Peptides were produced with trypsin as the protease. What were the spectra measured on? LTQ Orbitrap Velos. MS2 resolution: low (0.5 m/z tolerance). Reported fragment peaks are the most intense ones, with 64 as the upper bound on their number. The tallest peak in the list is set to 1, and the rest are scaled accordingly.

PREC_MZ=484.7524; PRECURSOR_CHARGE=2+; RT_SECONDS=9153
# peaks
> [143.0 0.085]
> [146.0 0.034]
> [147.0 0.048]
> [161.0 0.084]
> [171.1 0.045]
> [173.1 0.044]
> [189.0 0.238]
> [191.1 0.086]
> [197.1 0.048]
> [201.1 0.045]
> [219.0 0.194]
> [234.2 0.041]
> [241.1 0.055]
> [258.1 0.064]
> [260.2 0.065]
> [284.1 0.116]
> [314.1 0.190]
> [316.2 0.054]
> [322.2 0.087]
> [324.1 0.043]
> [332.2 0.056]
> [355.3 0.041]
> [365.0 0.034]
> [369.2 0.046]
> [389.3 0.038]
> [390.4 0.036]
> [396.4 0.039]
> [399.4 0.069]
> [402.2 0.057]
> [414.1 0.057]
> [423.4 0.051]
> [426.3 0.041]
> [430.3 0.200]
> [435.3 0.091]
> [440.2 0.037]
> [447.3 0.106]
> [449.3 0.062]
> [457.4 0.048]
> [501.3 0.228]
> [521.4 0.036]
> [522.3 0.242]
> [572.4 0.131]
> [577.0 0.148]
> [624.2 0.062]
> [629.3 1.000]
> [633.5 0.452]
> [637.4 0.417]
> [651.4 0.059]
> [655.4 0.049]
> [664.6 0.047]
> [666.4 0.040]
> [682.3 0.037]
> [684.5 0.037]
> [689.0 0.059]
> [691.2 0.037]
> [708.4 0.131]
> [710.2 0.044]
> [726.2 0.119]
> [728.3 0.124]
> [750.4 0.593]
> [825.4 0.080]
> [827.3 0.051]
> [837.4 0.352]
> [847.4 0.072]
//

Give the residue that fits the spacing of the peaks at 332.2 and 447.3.
The peaks are 115.1 apart, matching aspartate (D) with residue mass 115.0.

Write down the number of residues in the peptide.
8 residues long.

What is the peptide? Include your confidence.
MSLDSLFR (very strong)

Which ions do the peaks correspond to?
629.3: b6-H2O
750.4: y6
637.4: y5
837.4: y7
522.3: y4
219.0: b2
314.1: b3-H2O
447.3: b4
435.3: y3
322.2: y2
191.1: a2
332.2: b3
201.1: b2-H2O

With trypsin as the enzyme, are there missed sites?
None present.

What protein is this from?
SPFH domain / Band 7 family protein (CGC21_9725, E9B8J4), residues 165 to 172 (not unique: other genes encoding it, 3).

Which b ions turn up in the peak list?
b2, b3 and b4.

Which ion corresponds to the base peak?
Ion: b6-H2O. m/z: 629.3. Corresponds to the first 6 residues (MSLDSL), charge 1+ after loss of water.